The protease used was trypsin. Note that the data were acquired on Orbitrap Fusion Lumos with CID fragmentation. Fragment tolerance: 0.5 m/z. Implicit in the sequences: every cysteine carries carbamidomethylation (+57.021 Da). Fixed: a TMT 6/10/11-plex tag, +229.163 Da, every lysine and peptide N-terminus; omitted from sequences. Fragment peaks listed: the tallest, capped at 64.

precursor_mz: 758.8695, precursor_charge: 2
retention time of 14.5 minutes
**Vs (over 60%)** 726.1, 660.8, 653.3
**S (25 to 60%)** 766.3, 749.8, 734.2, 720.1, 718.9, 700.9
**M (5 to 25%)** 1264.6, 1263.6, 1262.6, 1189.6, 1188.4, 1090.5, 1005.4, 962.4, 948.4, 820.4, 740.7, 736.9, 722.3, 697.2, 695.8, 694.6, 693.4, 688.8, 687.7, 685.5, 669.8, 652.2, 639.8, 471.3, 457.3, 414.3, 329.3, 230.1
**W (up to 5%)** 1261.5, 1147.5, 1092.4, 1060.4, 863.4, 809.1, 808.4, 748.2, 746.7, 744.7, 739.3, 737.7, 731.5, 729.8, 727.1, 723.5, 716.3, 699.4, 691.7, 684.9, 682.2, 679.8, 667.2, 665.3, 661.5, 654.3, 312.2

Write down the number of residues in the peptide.
12 amino acid residues.

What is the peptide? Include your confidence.
PSGPES[Phospho]PVQGPR
Estimated confidence: very high, 99%

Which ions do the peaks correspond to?
ion	m/z
y3-NH3	312.2
y3	329.3
b2	414.3
y4	457.3
b3	471.3
y6	653.3
y6 isotope	654.3
b5	697.2
y7-H3PO4	722.3
y7-H3PO4 isotope	723.5
p-H2O 2+	749.8
b6-H3PO4	766.3
y7	820.4
b7-H3PO4	863.4
y9-H3PO4	948.4
b8-H3PO4	962.4
y10-H3PO4	1005.4
b8	1060.4
b9-H3PO4	1090.5
y11-H3PO4	1092.4
b10-H3PO4	1147.5
b9	1188.4

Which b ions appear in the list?
b2, b3, b5, b8 and b9.

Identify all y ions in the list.
y3, y4, y6 and y7.

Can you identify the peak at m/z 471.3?
Identity of m/z 471.3: b3 - the first 3 residues (PSG), charge 1+.

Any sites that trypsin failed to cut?
Missed cleavages: none.